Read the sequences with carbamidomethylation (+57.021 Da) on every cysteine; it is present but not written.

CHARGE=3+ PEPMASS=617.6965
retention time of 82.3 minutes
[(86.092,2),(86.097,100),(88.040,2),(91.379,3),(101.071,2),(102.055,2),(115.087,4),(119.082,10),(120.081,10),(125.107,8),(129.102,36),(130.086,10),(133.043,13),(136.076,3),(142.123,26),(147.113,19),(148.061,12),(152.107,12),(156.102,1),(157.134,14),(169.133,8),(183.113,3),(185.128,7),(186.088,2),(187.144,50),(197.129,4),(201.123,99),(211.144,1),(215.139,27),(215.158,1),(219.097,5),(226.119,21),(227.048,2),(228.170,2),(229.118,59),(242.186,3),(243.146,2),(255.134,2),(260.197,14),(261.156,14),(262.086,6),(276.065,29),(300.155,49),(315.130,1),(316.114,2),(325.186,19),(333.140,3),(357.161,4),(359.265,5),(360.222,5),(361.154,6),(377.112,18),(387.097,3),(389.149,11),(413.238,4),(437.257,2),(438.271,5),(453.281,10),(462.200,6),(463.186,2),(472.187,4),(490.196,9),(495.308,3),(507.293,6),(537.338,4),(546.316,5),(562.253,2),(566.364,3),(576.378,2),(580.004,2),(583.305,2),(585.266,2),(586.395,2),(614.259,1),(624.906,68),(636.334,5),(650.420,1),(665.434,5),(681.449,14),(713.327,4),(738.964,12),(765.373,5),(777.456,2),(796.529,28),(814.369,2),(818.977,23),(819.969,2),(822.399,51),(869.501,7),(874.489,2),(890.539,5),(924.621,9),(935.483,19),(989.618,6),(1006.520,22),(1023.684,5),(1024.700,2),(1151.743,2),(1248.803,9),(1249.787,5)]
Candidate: LTCDIPQVKPLNIVIK [almost certain, 99%]
Modifications: only the fixed ones | Calculated monoisotopic mass: 1850.0699 Da | Explained intensity: 48% | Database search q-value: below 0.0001 | Source protein: Nicotinate phosphoribosyltransferase (pncB, Q8XDE8) | Protein positions: 342-357 | Species: Escherichia coli | Measured neutral mass: 1850.068 Da
Ions assigned: 86.097 [imm L/I]; 88.040 [imm D]; 101.071 [imm Q]; 129.102 [y1-H2O]; 130.086 [y1-NH3]; 133.043 [imm C(cam)]; 147.113 [y1]; 187.144 [a2]; 197.129 [b2-H2O]; 215.139 [b2]; 242.186 [y2-H2O]; 260.197 [y2]; 325.186 [int. PQV]; 357.161 [b3-H2O]; 359.265 [y3]; 377.112 [int. TCD]; 389.149 [int. CDI]; 438.271 [int. IPQV]; 453.281 [int. PQVK]; 462.200 [a4]; 472.187 [b4-H2O]; 490.196 [b4]; 537.338 [int. PLNIV]; 576.378 [y10++]; 580.004 [y15+++]; 585.266 [b5-H2O]; 586.395 [y5]; 624.906 [y11++]; 650.420 [int. PLNIVI]; 681.449 [y12++]; 738.964 [y13++]; 796.529 [y7]; 818.977 [y14++]; 869.501 [y15++]; 924.621 [y8]; 1023.684 [y9]; 1151.743 [y10]; 1248.803 [y11]
Probably co-isolated: DIALGEEFVNK, 2+, precursor 617.82. Ions: 229.118 [b2]; 261.156 [y2]; 300.155 [b3]; 360.222 [y3]; 413.238 [b4]; 507.293 [y4]; 636.334 [y5]; 765.373 [y6]; 822.399 [y7]; 935.483 [y8]; 1006.520 [y9]

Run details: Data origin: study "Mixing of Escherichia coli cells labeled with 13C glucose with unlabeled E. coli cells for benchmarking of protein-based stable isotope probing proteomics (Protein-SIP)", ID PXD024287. The analysed material came from Escherichia coli. Experimental condition: strain: K-12; material: cell pellet; medium: M9 minimal medium with glucose. Proteolysis was carried out with trypsin. Instrument used: Q Exactive Plus. Fragmentation used: HCD.